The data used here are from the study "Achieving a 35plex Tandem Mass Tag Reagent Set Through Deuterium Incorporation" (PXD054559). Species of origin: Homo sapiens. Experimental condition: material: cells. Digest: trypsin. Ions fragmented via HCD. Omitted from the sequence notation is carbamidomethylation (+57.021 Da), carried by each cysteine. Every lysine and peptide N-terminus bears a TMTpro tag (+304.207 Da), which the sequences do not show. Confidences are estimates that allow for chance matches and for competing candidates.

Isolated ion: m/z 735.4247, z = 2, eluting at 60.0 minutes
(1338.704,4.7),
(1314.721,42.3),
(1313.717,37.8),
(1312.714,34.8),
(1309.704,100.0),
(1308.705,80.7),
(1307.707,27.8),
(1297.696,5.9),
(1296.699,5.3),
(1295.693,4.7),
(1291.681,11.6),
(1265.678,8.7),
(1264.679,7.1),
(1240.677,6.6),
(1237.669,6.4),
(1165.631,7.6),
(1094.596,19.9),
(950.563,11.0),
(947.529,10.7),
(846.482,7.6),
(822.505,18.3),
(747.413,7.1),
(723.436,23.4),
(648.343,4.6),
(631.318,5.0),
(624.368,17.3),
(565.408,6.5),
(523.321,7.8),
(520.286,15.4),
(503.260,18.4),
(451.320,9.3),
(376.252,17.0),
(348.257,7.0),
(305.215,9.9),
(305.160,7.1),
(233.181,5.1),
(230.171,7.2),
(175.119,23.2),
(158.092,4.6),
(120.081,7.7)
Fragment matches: 723.436 b_4+; 175.119 y_1+; 1094.596 y_9+; 503.260 y_4-NH3+; 822.505 b_5+; 624.368 b_3+; 376.252 b_1+; 520.286 y_4+; 950.563 b_6+; 947.529 y_8+; 305.215 whole tag; 523.321 b_2+; 120.081 imm(F); 846.482 y_7+; 305.160 y_2-NH3+; 747.413 y_6+; 348.257 a_1+; 631.318 y_5-NH3+; 648.343 y_5+; 158.092 y_1-NH3+
ID: AFTVVQPTFR, 0.99
Modifications: only the fixed ones; Elemental formula: C63[13C]7H109N15[15N]2O17; Explained intensity: 37%; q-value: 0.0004; Organism: Homo sapiens; Measured neutral mass: 1468.835 Da; Order not fixed by the main ion series: P7-F9